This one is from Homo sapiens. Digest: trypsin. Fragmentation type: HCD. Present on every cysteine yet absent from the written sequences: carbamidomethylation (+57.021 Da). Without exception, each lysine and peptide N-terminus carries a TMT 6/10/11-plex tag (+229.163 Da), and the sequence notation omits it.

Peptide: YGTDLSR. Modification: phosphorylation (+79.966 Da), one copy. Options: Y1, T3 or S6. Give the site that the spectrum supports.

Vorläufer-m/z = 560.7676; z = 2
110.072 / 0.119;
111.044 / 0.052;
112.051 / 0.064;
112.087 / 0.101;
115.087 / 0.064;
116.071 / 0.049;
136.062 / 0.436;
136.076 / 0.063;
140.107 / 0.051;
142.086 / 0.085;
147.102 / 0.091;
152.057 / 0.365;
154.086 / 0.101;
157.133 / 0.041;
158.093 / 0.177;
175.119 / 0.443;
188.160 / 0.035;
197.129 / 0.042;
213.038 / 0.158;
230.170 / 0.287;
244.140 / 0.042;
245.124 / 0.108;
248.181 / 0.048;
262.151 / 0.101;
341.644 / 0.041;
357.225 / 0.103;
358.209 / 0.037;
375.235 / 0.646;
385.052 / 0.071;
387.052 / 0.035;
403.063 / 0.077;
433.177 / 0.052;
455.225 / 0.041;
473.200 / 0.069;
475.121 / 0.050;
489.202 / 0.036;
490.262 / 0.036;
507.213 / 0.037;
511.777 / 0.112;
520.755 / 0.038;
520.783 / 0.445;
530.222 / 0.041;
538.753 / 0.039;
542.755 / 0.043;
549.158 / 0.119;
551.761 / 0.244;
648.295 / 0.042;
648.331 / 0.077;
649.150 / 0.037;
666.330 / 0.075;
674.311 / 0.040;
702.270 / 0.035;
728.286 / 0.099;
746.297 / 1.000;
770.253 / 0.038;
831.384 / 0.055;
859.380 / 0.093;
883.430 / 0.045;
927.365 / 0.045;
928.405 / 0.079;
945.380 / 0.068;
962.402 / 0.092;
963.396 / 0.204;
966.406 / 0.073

Ion evidence (b1 at 473.200 and b2 at 530.222) fits Y1, not T3. The site that agrees with y2 at 262.151, y3 at 375.235 and b4 at 746.297 is Y1 and not S6. The residue carrying it is Y1: Y(ph)GTDLSR.

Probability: 0.99
Peak labels: y1 (175.119) | y2 (262.151) | y3 (375.235) | y4 (490.262) | y6 (648.331) | b1 (473.200) | b2 (530.222) | b4 (746.297) | b5 (859.380) | y1-NH3 (158.093) | y2-H2O (244.140) | y2-NH3 (245.124) | y3-H2O (357.225) | y3-NH3 (358.209) | b4-H2O (728.286) | b6-H2O (928.405) | a5 (831.384) | p-H3PO4++ (511.777) | p-H2O++ (551.761) | imm. R-NH3 (112.087) | imm. Y (136.076) | whole tag (230.170)